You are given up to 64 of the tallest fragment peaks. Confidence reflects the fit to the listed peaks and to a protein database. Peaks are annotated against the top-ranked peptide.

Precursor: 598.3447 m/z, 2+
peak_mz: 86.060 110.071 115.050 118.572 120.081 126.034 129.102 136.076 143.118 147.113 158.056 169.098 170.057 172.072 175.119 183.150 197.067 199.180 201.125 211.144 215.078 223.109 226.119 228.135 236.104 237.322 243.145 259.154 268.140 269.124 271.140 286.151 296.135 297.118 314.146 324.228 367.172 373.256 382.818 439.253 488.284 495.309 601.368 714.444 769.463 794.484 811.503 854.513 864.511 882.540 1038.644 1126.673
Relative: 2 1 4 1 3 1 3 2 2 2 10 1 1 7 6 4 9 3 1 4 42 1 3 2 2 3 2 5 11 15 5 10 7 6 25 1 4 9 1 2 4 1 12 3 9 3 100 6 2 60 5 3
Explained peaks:
y_1 175.119
y_3 373.256
y_4 488.284
y_5 601.368
y_6 714.444
y_7 811.503
y_8 882.540
b_1 158.056
b_2 215.078
b_3 314.146
y_7-NH3 794.484
b_2-H2O 197.067
b_3-H2O 296.135
b_3-NH3 297.118
b_4-H2O 367.172
a_3 286.151
internal AP 169.098
internal PI-CO 183.150
internal PI 211.144
internal GVA 228.135
internal PII 324.228
internal PIID 439.253
Candidate sequences:
#1 (carb)-NGVAPIIDVVR [75%]
Neutral mass: 1194.675 Da

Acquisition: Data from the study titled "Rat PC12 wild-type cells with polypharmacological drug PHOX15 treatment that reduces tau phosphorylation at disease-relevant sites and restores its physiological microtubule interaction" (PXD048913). This one is from Rattus norvegicus. The protease used was trypsin. Instrument for these spectra: Q Exactive.